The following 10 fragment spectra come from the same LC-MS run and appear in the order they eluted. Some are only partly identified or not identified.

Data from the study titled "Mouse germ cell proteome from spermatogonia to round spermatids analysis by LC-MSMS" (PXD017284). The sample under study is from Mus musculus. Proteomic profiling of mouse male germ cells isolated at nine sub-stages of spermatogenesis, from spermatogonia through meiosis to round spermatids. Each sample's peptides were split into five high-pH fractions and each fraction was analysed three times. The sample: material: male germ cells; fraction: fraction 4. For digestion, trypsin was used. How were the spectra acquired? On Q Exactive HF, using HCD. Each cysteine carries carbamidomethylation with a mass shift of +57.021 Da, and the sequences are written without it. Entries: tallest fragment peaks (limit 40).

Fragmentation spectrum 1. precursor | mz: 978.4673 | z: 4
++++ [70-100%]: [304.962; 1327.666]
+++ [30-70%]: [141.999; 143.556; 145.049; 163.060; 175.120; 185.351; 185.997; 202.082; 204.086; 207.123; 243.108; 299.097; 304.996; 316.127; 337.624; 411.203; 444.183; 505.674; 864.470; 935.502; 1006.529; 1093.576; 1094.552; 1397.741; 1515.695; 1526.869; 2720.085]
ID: NSNQMTTVPNQAQTGGNSHQLSVSTPHSAAGPSPHTLR at M+1
Probability: 85%
Share of listed intensity explained: 46%
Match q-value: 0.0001
Protein match: Rho GTPase-activating protein 17 (Arhgap17, Q3UIA2)
Annotation: {"175.12": "y1+", "202.08": "b2+", "243.11": "int. NQ", "299.10": "b3-NH3+", "316.13": "b3+", "444.18": "b4+", "864.47": "y8+", "935.50": "y9+", "1006.53": "y10+", "1093.58": "y11+", "1327.67": "y13+", "1515.70": "b14+"}

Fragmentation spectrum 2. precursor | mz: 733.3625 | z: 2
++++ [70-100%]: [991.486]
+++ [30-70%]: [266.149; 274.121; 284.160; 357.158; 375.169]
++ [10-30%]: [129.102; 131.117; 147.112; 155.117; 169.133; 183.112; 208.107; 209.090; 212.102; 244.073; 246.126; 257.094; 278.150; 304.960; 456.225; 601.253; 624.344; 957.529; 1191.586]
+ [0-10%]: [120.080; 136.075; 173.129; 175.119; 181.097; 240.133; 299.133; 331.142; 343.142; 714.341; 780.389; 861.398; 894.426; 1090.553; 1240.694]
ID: ICTVPNSSSQLMK at M+1
Probability: 99%
Share of listed intensity explained: 51%
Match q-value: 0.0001
Protein match: Transcription initiation factor TFIID subunit 4B (Taf4b, G5E8Z2)
Annotation: {"129.10": "y1-H2O+", "147.11": "y1+", "212.10": "int. PN", "246.13": "a2+", "274.12": "b2+", "278.15": "y2+", "299.13": "int. PNS", "357.16": "b3-H2O+", "375.17": "b3+", "456.23": "b4-H2O+", "601.25": "int. PNSSSQ", "780.39": "y7+", "894.43": "y8+", "991.49": "y9+", "1090.55": "y10+"}

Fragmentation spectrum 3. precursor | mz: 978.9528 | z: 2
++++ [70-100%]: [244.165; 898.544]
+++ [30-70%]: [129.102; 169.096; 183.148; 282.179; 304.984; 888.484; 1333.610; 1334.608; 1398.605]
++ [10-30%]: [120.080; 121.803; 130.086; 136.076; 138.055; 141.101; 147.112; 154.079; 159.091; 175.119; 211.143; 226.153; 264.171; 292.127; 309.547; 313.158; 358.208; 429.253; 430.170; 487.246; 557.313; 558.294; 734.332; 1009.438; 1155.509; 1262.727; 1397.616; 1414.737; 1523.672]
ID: APIFEPGGSM[+15.9949]QQGMYTPK at M+2
Probability: 50%
Competing matches: APIFEPGGSMQQGM[+15.9949]YTPK at M+2 (confidence 30%)
The doubt is over which residue is modified.
Annotation (first sequence): {"120.08": "imm(F)", "129.10": "y1-H2O+", "130.09": "y1-NH3+", "136.08": "imm(Y)", "141.10": "a2+", "147.11": "y1+", "169.10": "b2+", "226.15": "y2-H2O+", "244.17": "y2+", "264.17": "b3-H2O+", "282.18": "b3+", "429.25": "b4+", "558.29": "b5+", "1333.61": "y13-CH4SO+", "1334.61": "y13-CH4SO+ isotope", "1397.62": "y13+"}

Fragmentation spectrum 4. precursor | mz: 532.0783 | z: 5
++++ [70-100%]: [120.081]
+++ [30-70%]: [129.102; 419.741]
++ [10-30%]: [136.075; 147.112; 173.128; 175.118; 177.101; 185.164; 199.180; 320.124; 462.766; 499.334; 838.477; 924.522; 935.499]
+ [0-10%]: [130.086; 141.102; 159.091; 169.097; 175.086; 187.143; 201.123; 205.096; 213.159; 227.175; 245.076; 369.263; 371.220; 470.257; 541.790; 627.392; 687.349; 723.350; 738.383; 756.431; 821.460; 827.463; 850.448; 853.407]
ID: VLRPPGGGSNFSLGFDEPAEQPVRK at M+2
Probability: 90%
Share of listed intensity explained: 69%
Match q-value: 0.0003
Protein match: Jupiter microtubule associated homolog 1 (Jpt1, P97825)
Annotation: {"120.08": "imm(F)", "129.10": "y1-H2O+", "130.09": "y1-NH3+", "141.10": "int. PA-CO", "147.11": "y1+", "169.10": "int. PA", "173.13": "int. SL-CO", "177.10": "int. GF-CO", "185.16": "a2+", "201.12": "int. SL", "205.10": "int. GF", "213.16": "b2+", "245.08": "int. DE", "320.12": "int. GFD", "369.26": "b3+", "462.77": "y8++", "499.33": "y4+", "541.79": "b11++", "627.39": "y5+", "756.43": "y6+", "821.46": "b9+", "827.46": "y7+", "924.52": "y8+", "935.50": "b10+"}

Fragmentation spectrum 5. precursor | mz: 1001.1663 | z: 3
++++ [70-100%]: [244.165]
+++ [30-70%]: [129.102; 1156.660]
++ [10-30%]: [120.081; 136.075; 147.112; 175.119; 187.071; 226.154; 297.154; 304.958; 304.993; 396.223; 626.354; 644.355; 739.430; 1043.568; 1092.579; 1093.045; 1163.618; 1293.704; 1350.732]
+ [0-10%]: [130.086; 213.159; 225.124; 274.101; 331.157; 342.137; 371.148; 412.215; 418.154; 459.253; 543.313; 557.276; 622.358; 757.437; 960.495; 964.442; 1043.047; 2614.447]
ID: GESGSQEAAVNSFSSLVGHPVTSTVISQPK at M+1
Probability: 90%
Share of listed intensity explained: 57%
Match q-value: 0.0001
Protein match: Protein AF-10 (Mllt10, O54826)
Annotation: {"120.08": "imm(F)", "129.10": "y1-H2O+", "130.09": "y1-NH3+", "147.11": "y1+", "187.07": "b2+", "213.16": "int. LV", "226.15": "y2-H2O+", "244.17": "y2+", "274.10": "b3+", "418.15": "b5+", "459.25": "y4+", "1043.05": "y20++", "1092.58": "y21++", "1156.66": "y11+", "1163.62": "y23++", "1293.70": "y12+", "1350.73": "y13+"}

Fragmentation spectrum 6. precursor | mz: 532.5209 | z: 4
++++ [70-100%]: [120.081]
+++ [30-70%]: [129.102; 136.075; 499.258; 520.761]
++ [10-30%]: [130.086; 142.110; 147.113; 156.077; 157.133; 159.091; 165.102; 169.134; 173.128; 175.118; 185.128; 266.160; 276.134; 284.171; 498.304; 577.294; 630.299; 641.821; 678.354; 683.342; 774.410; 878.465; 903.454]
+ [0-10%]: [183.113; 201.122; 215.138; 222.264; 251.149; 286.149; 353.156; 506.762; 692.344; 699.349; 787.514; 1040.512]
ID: LRLDFEEHLETLMSQHK at M+1
Probability: 99%
Share of listed intensity explained: 63%
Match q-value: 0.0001
Protein match: Synaptonemal complex central element protein 1 (Syce1, Q9D495)
Annotation: {"120.08": "imm(F)", "129.10": "y1-H2O+", "130.09": "y1-NH3+", "147.11": "y1+", "215.14": "int. TL", "251.15": "int. HL", "266.16": "y2-H2O+", "284.17": "y2+", "353.16": "int. SQH", "498.30": "b4+", "499.26": "y4+", "520.76": "b8++", "577.29": "b9++", "630.30": "y5+", "641.82": "b10++", "683.34": "b11-H2O++", "692.34": "b11++", "774.41": "b6+", "903.45": "b7+", "1040.51": "b8+"}

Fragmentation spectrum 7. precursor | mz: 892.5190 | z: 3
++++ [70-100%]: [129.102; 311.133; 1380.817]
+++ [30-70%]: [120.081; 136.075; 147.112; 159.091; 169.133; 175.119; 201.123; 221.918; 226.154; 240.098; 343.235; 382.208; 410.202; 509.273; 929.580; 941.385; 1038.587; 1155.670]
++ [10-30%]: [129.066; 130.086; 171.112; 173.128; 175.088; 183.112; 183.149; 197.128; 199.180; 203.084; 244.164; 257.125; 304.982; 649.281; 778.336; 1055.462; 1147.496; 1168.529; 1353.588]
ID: QQAVVLAEAAVTIPKPEPPPPVVPVK at M+1
Probability: 60%
Annotation: {"129.10": "y1-H2O+", "130.09": "y1-NH3+", "147.11": "y1+", "240.10": "b2-NH3+", "257.13": "b2+", "311.13": "b3-NH3+", "343.24": "y3+", "410.20": "b4-NH3+", "509.27": "b5-NH3+", "929.58": "y9+", "1155.67": "y11+", "1380.82": "y13+"}

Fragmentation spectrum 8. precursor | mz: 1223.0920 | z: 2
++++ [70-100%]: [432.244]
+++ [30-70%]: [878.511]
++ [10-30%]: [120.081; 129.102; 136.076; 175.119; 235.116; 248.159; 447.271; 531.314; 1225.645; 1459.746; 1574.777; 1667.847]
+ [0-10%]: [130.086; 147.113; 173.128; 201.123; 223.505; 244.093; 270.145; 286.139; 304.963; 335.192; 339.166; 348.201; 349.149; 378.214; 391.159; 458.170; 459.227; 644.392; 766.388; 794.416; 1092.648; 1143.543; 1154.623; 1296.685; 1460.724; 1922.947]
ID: LSSSFSNFDYAAFEPHIVPSTK at M+1
Probability: 99%
Share of listed intensity explained: 78%
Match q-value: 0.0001
Protein match: Surfeit locus protein 2 (Surf2, P09926)
Annotation: {"120.08": "imm(F)", "129.10": "y1-H2O+", "130.09": "y1-NH3+", "136.08": "imm(Y)", "147.11": "y1+", "173.13": "a2+", "201.12": "b2+", "235.12": "int. PH", "248.16": "y2+", "270.15": "b3-H2O+", "286.14": "int. PST", "335.19": "y3+", "348.20": "int. PHI", "349.15": "int. FSN", "432.24": "y4+", "447.27": "int. PHIV", "531.31": "y5+", "644.39": "y6+", "878.51": "y8+", "1154.62": "y10+", "1225.65": "y11+", "1296.69": "y12+", "1459.75": "y13+", "1574.78": "y14+", "1922.95": "y17+"}

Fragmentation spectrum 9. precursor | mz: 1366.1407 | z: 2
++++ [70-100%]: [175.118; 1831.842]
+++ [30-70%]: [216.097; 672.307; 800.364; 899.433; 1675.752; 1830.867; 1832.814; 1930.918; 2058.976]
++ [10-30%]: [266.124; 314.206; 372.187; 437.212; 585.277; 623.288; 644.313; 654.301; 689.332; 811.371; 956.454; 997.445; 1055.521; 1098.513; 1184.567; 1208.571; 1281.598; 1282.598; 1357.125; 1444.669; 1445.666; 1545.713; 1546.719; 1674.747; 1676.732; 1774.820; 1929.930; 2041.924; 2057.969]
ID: SQVGYHQVGVETYGGGIWSTWFDR at M+2
Probability: 99%
Share of listed intensity explained: 62%
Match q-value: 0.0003
Annotation: {"175.12": "y1+", "216.10": "b2+", "266.12": "int. HQ", "372.19": "b4+", "437.21": "y3+", "623.29": "y4+", "644.31": "a6+", "654.30": "b6-H2O+", "672.31": "b6+", "800.36": "b7+", "811.37": "y6+", "899.43": "b8+", "956.45": "b9+", "997.45": "y7+", "1055.52": "b10+", "1184.57": "b11+", "1281.60": "y11+", "1282.60": "y11+ isotope", "1444.67": "y12+", "1445.67": "y12+ isotope", "1545.71": "y13+", "1546.72": "y13+ isotope", "1674.75": "y14+", "1675.75": "y14+ isotope", "2057.97": "y18+", "2058.98": "y18+ isotope"}

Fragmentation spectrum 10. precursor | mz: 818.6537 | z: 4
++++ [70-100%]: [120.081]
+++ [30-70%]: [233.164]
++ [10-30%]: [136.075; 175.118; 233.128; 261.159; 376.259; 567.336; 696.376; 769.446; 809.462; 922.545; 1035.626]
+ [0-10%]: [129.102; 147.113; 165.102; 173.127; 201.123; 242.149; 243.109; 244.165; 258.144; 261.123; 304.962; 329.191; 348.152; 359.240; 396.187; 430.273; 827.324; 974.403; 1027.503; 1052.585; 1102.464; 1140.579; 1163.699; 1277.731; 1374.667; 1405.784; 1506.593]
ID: FLSDAN[+0.9840]GMHLFQMGTDVQNQILLEHAALR at M+1
Probability: 90%
Share of listed intensity explained: 69%
Protein match: Lysine-specific demethylase 3B (Kdm3b, Q6ZPY7)
Annotation: {"120.08": "imm(F)", "173.13": "int. LS-CO", "175.12": "y1+", "201.12": "int. LS", "233.16": "a2+", "242.15": "int. QI", "243.11": "int. QN", "261.16": "b2+", "359.24": "y3+", "430.27": "y4+", "567.34": "y5+", "696.38": "y6+", "809.46": "y7+", "922.55": "y8+", "974.40": "b9+", "1035.63": "y9+", "1140.58": "y20-NH3++", "1163.70": "y10+", "1277.73": "y11+", "1405.78": "y12+"}